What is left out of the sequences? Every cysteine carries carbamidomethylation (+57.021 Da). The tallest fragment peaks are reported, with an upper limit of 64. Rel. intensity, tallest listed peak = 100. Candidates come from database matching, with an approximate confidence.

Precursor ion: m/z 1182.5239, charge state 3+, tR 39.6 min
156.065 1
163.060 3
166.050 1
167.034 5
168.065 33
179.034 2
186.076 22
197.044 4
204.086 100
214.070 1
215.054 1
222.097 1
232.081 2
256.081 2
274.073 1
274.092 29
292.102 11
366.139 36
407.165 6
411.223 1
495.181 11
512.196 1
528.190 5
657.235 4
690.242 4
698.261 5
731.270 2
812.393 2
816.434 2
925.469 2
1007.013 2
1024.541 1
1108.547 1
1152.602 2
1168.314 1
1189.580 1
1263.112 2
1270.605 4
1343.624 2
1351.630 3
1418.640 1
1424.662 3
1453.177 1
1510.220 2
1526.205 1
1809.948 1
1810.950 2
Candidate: LN(+1735.63)DTTLQVLNTWYTK
Conf.: good
Molecular formula: C149H237N25O73; Mass error: -2.9 ppm; Share of listed intensity explained: 80%; Residues the ladder does not order: L1-L6, N10-W12, Y13-K15
Peaks accounted for:
- oxonium HexNAc-2H2O, 168.065
- oxonium HexNAc-H2O, 186.076
- oxonium HexNAc, 204.086
- oxonium NeuAc-H2O, 274.092
- oxonium NeuAc, 292.102
- oxonium HexHexNAc, 366.139
- y3, 411.223
- oxonium HexHexNAcFuc, 512.196
- oxonium Hex2HexNAc, 528.190
- oxonium HexHexNAcNeuAc, 657.235
- y6, 812.393
- y7, 925.469
- Y1++, 1007.013
- y8, 1024.541
- Y2++, 1108.547
- y9, 1152.602
- Y3++, 1189.580
- Y4++, 1270.605
- Y5++, 1351.630
- Y0, 1809.948
- Y0 13C, 1810.950

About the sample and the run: Proteins were digested with trypsin. Fragmentation type: HCD.